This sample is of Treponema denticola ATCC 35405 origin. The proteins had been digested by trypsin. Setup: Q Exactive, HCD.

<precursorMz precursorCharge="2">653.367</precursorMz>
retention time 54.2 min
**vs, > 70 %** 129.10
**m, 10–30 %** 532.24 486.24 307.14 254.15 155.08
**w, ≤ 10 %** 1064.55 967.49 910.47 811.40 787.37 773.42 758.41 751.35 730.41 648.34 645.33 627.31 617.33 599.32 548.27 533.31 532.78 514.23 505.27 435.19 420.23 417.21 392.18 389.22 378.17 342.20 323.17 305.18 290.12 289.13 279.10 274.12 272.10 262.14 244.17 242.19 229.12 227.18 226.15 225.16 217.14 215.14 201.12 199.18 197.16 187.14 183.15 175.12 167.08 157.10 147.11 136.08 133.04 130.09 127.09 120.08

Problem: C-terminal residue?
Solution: It is lysine (K).

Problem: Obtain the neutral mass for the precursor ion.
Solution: The calculation (m/z − 1.00728) × 2 returns 1304.719 Da.

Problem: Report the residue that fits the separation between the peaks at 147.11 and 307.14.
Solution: It works out to 160.03, which fits cysteine (C) with carbamidomethylation (residue mass 160.03).

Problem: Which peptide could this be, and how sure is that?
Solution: IKPGVYDIIC[+57.0215]K 0.99

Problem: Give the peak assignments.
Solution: 147.11 -> y1 +K | 307.14 -> y2 +C[+57.0215] | 420.23 -> y3 +I | 533.31 -> y4 +I | 648.34 -> y5 +D | 811.40 -> y6 +Y | 910.47 -> y7 +V | 967.49 -> y8 +G | 1064.55 -> y9 +P | 532.78 -> y9++ | 242.19 -> b2 +IK | 773.42 -> b7 | 129.10 -> y1-H2O | 130.09 -> y1-NH3 | 289.13 -> y2-H2O | 290.12 -> y2-NH3 | 225.16 -> b2-NH3 | 254.15 -> internal PGV | 342.20 -> internal DII | 378.17 -> internal VYD | 392.18 -> internal YDI | 417.21 -> internal PGVY | 435.19 -> internal GVYD | 505.27 -> internal YDII | 532.24 -> internal PGVYD | 645.33 -> internal PGVYDI | 133.04 -> C(cam) immonium | 136.08 -> Y immonium

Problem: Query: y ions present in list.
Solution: y1, y2, y3, y4, y5, y6, y7, y8 and y9.

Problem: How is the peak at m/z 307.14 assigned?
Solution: m/z 307.14 is y2: the last 2 residues (CK), charge 1+.

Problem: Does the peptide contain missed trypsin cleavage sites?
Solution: No missed cleavages.